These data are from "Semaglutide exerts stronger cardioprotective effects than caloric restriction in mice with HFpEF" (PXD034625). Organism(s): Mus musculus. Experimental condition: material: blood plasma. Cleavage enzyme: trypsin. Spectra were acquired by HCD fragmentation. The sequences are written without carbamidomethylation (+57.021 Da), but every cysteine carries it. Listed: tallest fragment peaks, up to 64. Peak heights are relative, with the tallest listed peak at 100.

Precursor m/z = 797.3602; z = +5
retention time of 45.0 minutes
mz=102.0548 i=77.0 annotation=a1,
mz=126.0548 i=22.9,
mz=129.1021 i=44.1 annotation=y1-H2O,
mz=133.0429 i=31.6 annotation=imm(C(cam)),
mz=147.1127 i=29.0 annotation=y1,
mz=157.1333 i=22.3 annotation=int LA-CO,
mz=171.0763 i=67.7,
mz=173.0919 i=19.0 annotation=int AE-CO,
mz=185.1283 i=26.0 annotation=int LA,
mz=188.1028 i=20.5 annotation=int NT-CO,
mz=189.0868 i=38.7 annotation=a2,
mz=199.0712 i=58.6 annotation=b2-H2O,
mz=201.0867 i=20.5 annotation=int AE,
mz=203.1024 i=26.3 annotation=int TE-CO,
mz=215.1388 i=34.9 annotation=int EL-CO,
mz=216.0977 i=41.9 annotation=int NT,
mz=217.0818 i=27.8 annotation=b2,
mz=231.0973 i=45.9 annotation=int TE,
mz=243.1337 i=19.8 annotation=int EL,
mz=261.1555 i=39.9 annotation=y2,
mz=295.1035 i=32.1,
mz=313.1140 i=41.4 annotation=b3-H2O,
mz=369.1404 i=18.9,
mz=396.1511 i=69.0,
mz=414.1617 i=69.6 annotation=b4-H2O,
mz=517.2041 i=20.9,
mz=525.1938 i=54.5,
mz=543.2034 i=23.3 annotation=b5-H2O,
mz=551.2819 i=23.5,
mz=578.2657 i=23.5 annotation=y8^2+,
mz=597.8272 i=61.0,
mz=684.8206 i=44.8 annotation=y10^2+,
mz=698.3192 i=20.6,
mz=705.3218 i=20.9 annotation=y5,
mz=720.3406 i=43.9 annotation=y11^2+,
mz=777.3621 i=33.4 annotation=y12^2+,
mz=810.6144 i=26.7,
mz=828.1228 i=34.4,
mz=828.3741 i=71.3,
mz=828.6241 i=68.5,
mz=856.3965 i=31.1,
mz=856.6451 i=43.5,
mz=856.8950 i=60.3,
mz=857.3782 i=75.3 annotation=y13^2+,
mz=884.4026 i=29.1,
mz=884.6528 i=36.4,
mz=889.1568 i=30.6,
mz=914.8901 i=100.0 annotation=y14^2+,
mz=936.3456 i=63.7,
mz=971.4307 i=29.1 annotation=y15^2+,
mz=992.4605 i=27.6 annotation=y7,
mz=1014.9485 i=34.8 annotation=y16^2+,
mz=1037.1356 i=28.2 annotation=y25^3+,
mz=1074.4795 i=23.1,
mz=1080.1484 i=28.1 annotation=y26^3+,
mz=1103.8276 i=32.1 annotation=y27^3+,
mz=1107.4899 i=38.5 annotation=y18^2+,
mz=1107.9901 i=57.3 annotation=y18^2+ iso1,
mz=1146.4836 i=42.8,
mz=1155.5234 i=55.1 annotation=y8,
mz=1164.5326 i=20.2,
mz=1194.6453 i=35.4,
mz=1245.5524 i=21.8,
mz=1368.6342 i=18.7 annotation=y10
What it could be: {"ESNTELAEDCEIKHLGQSLDCNANVYMRPW(+31.99)ENK": "85%", "another sequence or form": "15%"}
Mods: dioxidation on W30; Formula: C165H256N48O61S3; Precursor error: +2.0 ppm; Share of listed intensity explained: 58%; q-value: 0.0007; Protein match: Kininogen-1 (Kng1, O08677); Taxon: Mus musculus; Neutral mass: 3981.765 Da